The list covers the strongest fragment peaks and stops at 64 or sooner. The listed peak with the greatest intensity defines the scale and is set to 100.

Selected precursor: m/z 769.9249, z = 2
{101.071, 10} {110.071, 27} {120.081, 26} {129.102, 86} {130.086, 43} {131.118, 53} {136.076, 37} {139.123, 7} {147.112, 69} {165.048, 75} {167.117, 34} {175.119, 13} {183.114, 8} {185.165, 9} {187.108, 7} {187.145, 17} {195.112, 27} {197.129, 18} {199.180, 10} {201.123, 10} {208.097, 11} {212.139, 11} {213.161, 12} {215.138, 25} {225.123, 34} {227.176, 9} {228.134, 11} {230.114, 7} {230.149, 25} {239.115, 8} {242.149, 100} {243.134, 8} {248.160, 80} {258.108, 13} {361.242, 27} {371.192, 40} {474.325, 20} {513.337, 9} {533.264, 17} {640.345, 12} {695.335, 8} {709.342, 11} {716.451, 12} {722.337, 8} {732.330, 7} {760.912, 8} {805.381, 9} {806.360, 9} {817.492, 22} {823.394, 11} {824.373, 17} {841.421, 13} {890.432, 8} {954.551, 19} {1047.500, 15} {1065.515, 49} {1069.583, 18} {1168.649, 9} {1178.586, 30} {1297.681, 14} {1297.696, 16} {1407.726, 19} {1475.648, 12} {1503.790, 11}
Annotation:
y_1	147.11
y_2	248.16
y_3	361.24
y_4	474.33
y_6	716.45
y_7	817.49
y_8	954.55
y_9	1069.58
y_10	1168.65
y_11	1297.70
b_2	242.15
b_3	371.19
b_6	722.34
b_7	823.39
b_9	1065.52
b_9^2+	533.26
b_10	1178.59
y_1-H2O	129.10
y_1-NH3	130.09
y_2-H2O	230.15
y_11-H2O^2+	640.35
y_12-H2O	1407.73
b_2-NH3	225.12
b_7-H2O	805.38
b_7-NH3	806.36
b_9-H2O	1047.50
prec-H2O^2+	760.91
internal TI-CO	187.15
internal TI-H2O	197.13
internal LL-CO	199.18
internal TI	215.14
internal LL	227.18
internal QE-CO	230.11
internal HT	239.12
internal IE	243.13
internal QE	258.11
imm Q	101.07
imm H	110.07
Interpretation: LQEVDHTIELLTK
Est. probability: 0.99
Mods: none
Calculated monoisotopic mass: 1537.8352 Da
Matched intensity: 68%
Bonds covered: 10 of 12
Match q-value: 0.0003
Measured neutral mass: 1537.835 Da

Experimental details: Proteins were digested with trypsin. Acquisition instrument: Q Exactive. Where isotope peaks gave a fragment's charge, it was converted to its singly charged m/z.